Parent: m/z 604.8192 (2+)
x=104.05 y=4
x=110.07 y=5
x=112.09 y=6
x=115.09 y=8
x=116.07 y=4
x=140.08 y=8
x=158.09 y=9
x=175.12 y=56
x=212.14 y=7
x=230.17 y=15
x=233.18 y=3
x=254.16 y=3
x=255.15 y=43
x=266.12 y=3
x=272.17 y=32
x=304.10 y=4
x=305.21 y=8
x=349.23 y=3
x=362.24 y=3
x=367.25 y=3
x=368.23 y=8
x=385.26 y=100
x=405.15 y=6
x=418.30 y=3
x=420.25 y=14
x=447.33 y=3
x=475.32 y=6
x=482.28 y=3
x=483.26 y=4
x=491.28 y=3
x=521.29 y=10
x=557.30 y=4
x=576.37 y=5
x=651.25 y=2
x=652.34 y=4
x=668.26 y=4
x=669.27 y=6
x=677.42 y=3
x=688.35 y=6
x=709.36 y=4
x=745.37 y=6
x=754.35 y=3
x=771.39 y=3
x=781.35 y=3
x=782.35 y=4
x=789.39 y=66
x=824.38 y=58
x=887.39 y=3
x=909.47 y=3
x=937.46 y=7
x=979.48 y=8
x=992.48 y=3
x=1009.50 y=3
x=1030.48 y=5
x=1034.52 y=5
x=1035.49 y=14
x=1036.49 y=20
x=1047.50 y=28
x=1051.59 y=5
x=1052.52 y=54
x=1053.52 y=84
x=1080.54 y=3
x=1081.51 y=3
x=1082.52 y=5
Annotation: 104.05 is imm(M) | 112.09 is imm(R-NH3) | 158.09 is y1-NH3 | 175.12 is y1 | 254.16 is y2-H2O | 255.15 is y2-NH3 | 272.17 is y2 | 304.10 is internal-MGD | 305.21 is whole tag | 367.25 is y3-H2O | 368.23 is y3-NH3 | 385.26 is y3 | 420.25 is b1 | 482.28 is y4-H2O | 483.26 is y4-NH3 | 521.29 is b2 | 557.30 is y5 | 652.34 is b3 | 688.35 is y6 | 709.36 is b4 | 771.39 is y7-H2O | 789.39 is y7 | 824.38 is b5 | 909.47 is a6 | 937.46 is b6 | 1034.52 is b7
Possible sequences:
  (tmtpro)-DTMGDLPR (0.99)
PTMs: a TMTpro tag on the N-terminus
Formula: C44[13C]7H86N12[15N]2O17S
Calculated mass: 1207.6192 Da
Matched intensity: 57%
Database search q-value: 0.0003
From protein: Neuronal pentraxin-2 (Nptx2, O70340)
Protein positions: 109-116
Taxon: Mus musculus
Precursor neutral mass: 1207.624 Da
Stretches of unproven order: none

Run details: The sample was obtained from Mus musculus. Experimental condition: material: medial prefrontal cortex. The proteins had been digested by trypsin. MS/MS acquired on Orbitrap Fusion Lumos.